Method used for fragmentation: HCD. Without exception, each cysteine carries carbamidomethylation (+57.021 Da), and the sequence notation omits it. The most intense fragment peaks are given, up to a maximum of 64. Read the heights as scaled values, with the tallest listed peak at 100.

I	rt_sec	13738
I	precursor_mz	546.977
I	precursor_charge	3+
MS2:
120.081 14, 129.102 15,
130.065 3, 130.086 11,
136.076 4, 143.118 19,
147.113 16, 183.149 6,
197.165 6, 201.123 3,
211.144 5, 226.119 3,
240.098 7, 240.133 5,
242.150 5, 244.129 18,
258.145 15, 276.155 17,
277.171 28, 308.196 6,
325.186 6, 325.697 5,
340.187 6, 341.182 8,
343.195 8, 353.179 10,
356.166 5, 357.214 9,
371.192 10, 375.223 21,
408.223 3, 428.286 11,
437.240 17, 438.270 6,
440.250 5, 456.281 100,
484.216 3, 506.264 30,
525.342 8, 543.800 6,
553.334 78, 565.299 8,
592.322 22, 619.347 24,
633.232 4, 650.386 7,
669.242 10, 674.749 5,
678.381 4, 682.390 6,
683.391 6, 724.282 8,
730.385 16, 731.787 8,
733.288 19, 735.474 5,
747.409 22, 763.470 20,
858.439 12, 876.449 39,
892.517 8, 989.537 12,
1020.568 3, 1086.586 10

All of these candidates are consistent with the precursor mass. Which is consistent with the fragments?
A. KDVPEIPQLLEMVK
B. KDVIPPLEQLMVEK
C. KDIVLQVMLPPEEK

Best fit: B

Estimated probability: 99%
Identified fragments: b4 (456.28), b5 (553.33), y7 (876.45), y4 (506.26), b5^2+ (277.17), y5 (619.35), y6 (747.41), y10^2+ (592.32), y3 (375.22), b7 (763.47), b2 (244.13), internal PPLE (437.24), y2 (276.16), y1 (147.11), y6-NH3 (730.39), y1-H2O (129.10), y2-H2O (258.15), y7-H2O (858.44), y8 (989.54), a4 (428.29), y1-NH3 (130.09), y9 (1086.59), internal LEQ-H2O (353.18), internal LEQ (371.19), y3-H2O (357.21), internal PPLEQ (565.30), b8 (892.52), b3 (343.20), a5 (525.34), b6 (650.39), internal PLE (340.19), y9^2+ (543.80), b4-H2O (438.27), b12^2+ (682.39), b3-H2O (325.19), internal IP-CO (183.15), internal IPP (308.20), a7 (735.47), b6^2+ (325.70), internal IP (211.14), internal QL (242.15), internal PPLEQL (678.38), b2-H2O (226.12), b9 (1020.57)